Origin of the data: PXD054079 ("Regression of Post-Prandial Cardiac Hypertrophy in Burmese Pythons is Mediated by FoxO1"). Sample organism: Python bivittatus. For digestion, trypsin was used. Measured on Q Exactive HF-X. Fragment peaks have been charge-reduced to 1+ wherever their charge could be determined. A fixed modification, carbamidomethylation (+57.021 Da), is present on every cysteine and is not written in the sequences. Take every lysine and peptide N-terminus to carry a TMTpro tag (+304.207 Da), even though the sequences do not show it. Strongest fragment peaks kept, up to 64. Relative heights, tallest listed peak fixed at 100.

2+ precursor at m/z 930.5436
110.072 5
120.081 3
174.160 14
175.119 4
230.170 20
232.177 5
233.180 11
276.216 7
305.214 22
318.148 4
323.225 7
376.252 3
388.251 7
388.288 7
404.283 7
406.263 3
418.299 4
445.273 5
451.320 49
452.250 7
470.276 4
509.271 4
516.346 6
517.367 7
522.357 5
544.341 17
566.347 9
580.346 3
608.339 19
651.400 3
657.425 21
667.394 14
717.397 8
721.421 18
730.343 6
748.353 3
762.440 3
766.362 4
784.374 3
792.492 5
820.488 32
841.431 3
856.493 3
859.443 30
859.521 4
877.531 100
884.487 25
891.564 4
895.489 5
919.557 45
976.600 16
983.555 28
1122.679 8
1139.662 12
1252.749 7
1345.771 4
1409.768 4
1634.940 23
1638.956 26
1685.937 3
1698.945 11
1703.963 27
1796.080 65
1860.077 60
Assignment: M[+15.9949]GVIYVPLTDK (prob. 99%)
PTMs: oxidation on M1
Chemical formula: C73[13C]14H144N14[15N]4O23S
Monoisotopic mass: 1859.0724 Da
Backbone bonds with an ion: 9 of 10
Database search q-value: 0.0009
Cleavage: one end was not made by the enzyme
Residues whose order the peaks leave open: P7-L8
Peak annotations:
y5	877.531
prec	1860.077
y1	451.320
b6-CH4SO	919.557
b5-CH4SO	820.488
b6	983.555
b5	884.487
whole tag	305.214
b4-CH4SO	657.425
b3	608.339
b4	721.421
b3-CH4SO	544.341
y6	976.600
y3	667.394
y7	1139.662
y2	566.347
y8	1252.749
b1	452.250
b2-CH4SO	445.273
b10-CH4SO	1345.771
b2	509.271
y5-H2O	859.521
b10	1409.768
a3	580.346
a5	856.493